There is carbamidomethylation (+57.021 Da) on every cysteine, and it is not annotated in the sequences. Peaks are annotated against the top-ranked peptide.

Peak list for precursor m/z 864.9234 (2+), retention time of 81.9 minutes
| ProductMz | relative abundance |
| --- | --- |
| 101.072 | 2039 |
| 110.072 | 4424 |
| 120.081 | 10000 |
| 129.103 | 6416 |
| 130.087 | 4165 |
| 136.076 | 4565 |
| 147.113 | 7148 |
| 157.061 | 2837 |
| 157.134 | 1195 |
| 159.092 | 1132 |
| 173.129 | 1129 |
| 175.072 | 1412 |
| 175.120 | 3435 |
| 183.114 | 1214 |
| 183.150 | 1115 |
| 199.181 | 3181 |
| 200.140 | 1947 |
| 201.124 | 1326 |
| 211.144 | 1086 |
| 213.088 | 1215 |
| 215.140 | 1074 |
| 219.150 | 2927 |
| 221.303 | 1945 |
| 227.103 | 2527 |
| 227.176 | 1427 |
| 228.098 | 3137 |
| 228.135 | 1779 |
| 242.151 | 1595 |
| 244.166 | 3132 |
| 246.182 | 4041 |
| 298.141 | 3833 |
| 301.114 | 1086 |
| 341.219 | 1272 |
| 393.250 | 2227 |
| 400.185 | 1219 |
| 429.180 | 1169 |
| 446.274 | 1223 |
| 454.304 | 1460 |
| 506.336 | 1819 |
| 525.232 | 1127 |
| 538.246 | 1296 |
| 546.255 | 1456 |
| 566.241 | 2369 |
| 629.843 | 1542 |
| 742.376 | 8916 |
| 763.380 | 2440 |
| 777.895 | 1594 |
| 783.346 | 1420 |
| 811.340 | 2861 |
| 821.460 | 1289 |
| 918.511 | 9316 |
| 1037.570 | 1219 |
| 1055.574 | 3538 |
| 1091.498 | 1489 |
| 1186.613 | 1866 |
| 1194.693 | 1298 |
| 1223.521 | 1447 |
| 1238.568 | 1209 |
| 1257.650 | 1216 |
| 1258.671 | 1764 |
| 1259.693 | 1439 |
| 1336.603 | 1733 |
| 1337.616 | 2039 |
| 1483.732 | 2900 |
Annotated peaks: 110.072 [immonium H] | 120.081 [immonium F] | 129.103 [y_1-18] | 130.087 [y_1-17] | 147.113 [y_1] | 157.061 [b_2-18] | 159.092 [immonium W] | 175.072 [b_2] | 227.103 [int. PE] | 228.098 [b_3-18] | 246.182 [y_2] | 298.141 [int. APE] | 393.250 [y_3] | 429.180 [int. PEAM] | 506.336 [y_4] | 525.232 [b_6-18] | 566.241 [int. PEAMH] | 742.376 [y_12^2] | 777.895 [y_13^2] | 783.346 [a_8] | 811.340 [b_8] | 821.460 [y_6] | 918.511 [y_7] | 1055.574 [y_8] | 1186.613 [y_9] | 1223.521 [b_11] | 1257.650 [y_10] | 1336.603 [b_12] | 1337.616 [b_12 isotope] | 1483.732 [y_12]
Peptide call: SSAPEAMHPWELFVK 99%
Mods: none
Molecular formula: C80H117N19O22S
Calculated mass: 1727.8341 Da
Share of listed intensity explained: 63%
Cleavages seen: 11 of 14
Protein match: RUN domain-containing protein 1 (RUNDC1, Q96C34)
Residues: 464-478
Precursor neutral mass: 1727.832 Da
Order not shown by the fragments: P4-E5, W10-E11

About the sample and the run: The sample was obtained from Homo sapiens. Recorded for this sample: material: bladder tissue; method: LC-MS/MS, Q Exactive HF. These are HCD spectra.